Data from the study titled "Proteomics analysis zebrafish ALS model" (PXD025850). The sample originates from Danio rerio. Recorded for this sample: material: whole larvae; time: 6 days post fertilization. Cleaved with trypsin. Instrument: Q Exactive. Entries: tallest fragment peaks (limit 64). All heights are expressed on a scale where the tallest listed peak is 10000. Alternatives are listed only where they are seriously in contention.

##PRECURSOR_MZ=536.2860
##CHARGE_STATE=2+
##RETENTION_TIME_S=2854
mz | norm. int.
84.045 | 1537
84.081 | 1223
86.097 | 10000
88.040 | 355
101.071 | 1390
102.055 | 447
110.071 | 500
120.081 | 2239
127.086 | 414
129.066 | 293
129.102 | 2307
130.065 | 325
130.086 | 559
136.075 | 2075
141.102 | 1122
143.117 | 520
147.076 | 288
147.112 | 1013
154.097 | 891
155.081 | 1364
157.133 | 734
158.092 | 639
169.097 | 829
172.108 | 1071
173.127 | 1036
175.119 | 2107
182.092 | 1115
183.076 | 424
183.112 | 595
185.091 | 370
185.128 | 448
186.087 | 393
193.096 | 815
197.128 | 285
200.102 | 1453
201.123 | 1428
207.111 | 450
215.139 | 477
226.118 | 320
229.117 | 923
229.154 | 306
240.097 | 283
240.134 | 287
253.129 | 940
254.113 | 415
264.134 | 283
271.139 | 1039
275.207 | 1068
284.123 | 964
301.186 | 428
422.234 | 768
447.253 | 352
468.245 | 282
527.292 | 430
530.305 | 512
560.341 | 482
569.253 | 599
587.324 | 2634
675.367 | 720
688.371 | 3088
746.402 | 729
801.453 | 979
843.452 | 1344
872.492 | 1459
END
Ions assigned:
m/z 147.112: y1+
m/z 275.207: y2+
m/z 447.253: y4+
m/z 560.341: y5+
m/z 675.367: y6+
m/z 746.402: y7+
m/z 843.452: y8+
m/z 422.234: y8++
m/z 229.117: b2+
m/z 129.102: y1-H2O+
m/z 130.086: y1-NH3+
m/z 201.123: a2+
m/z 284.123: int DPA
m/z 569.253: int PADLGD
m/z 84.081: immonium K-NH3
m/z 86.097: immonium L/I
m/z 88.040: immonium D
Assignment: IDPADLGDKK (confident, 99%)
Modified residues: none
Formula: C46H78N12O17
Calculated monoisotopic mass: 1070.5608 Da
Mass error: -3.1 ppm
Share of listed intensity explained: 38%
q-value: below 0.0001
Source protein: Arrestin 3a, retinal (X-arrestin) isoform X1 (arr3a, A0AC58GJK7)
Protein positions: 109-118
Order not fixed by the main ion series: I1-D2, G7-D8
Probable second peptide in the scan: QAALTGGGQLR (2+), giving y1+ 175.119, b2+ 200.102, b3+ 271.139, y5+ 530.305, y6+ 587.324, y7+ 688.371, y8+ 801.453, y9+ 872.492